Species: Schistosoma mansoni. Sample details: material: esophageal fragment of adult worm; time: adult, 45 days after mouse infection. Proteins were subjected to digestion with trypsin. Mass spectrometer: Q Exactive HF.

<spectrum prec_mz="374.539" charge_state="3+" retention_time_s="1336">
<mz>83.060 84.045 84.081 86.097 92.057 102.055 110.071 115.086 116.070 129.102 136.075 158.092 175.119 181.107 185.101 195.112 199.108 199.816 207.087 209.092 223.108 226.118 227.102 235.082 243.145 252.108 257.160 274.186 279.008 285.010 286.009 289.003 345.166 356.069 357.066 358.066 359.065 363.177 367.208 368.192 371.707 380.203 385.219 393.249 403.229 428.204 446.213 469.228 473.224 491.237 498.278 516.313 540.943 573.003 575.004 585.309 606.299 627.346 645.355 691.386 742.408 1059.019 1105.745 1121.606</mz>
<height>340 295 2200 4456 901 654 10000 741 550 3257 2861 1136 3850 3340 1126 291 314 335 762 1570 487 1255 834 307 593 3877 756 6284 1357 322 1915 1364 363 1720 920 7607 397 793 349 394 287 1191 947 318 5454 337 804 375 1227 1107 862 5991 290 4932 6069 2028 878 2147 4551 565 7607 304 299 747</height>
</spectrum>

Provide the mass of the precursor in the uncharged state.
Result 1120.595 Da; calc: (m/z − 1.00728) × 3.

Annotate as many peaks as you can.
ion	m/z
H immonium	110.071
y6+	742.408
y2+	274.186
y4+	516.313
y3+	403.229
y5+	645.355
L/I immonium	86.097
b2+	252.108
y1+	175.119
K-NH3 immonium	84.081
y5-H2O+	627.346
int PE-H2O	209.092
b3+	380.203
y1-NH3+	158.092
y3-H2O+	385.219
b5+	606.299
int PE	227.102
b3-NH3+	363.177
y2-NH3+	257.160
p+	1121.606
E immonium	102.055
int NK	243.145
int PEIE	469.228
int PE-CO	199.108
b2-NH3+	235.082
E-H2O immonium	84.045
y6++	371.707

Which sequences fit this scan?
HNKPEIEVR, probability 99%

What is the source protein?
Actin-related protein 2/3 complex subunit 4 (A0A5K4FDI4), residues 31 to 39.

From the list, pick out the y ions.
y1, y2, y3, y4, y5 and y6.